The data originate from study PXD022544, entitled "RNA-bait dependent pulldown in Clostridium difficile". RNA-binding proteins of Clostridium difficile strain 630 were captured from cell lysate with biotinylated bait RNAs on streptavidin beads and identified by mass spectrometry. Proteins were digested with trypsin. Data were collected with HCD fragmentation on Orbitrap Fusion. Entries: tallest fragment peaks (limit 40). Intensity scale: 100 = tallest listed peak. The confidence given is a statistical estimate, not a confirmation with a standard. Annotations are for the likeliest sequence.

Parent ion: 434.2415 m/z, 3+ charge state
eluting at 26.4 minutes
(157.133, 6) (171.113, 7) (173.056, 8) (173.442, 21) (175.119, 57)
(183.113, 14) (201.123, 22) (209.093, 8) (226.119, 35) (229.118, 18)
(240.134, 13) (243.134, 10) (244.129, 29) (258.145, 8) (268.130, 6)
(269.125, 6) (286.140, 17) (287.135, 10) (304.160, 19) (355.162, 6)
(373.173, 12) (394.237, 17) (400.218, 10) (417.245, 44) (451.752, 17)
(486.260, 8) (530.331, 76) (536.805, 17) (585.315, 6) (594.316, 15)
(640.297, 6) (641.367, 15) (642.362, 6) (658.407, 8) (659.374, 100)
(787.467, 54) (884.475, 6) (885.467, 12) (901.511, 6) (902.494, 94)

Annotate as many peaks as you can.
y1 at 175.119; y2 at 304.160; y3 at 417.245; y4 at 530.331; y5 at 659.374; y6 at 787.467; y6 2+ at 394.237; y7 at 902.494; y7 2+ at 451.752; y9 2+ at 536.805; y10 2+ at 594.316; b2 at 229.118; b3 at 286.140; b8 at 884.475; y2-NH3 at 287.135; y3-NH3 at 400.218; y5-H2O at 641.367; y7-NH3 at 885.467; y10-H2O 2+ at 585.315; b3-H2O at 268.130; a2 at 201.123; a3 at 258.145; int GI at 171.113; int DG at 173.056; int EI at 243.134; int DK at 244.129; int DKE-H2O at 355.162; int DKE at 373.173

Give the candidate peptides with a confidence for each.
IDGIDKEILQ(deam)R
How sure: near certain
Alternatives: nothing close

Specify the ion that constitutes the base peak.
The annotation at m/z 659.374 is y5, which stands for the last 5 residues (EILQR), charge 1+.